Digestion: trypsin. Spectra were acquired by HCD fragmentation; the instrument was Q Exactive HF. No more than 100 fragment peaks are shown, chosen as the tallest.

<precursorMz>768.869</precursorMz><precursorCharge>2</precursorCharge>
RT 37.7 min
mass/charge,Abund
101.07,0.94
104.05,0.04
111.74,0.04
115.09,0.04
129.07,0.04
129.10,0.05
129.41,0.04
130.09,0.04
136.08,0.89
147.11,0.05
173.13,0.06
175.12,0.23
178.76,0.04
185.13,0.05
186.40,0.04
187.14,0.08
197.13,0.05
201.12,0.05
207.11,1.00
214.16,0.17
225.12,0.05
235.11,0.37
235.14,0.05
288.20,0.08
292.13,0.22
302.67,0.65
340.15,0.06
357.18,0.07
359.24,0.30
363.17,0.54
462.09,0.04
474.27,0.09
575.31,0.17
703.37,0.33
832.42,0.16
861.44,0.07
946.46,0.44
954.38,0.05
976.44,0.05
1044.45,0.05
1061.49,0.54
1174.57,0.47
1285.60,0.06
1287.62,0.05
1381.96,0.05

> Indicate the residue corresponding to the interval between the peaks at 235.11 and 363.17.
The spacing comes out at 128.06. That corresponds to glutamine (Q), residue mass 128.06.

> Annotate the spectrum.
175.12 y1, 288.20 y2, 359.24 y3, 474.27 y4, 575.31 y5, 703.37 y6, 832.42 y7, 946.46 y8, 1061.49 y9, 1174.57 y10, 235.11 b2, 363.17 b3, 1044.45 y9-NH3, 1285.60 y11-NH3, 207.11 a2, 185.13 internal AL, 292.13 internal YQ, 357.18 internal QLD, 101.07 Imm-Q, 136.08 Imm-Y

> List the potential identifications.
AYQLDNEQTDALR (0.99)

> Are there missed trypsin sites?
Zero.

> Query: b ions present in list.
b2 and b3.

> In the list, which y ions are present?
y1, y2, y3, y4, y5, y6, y7, y8, y9 and y10.

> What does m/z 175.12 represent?
Identity of m/z 175.12: y1 - the last residue (R), charge 1+.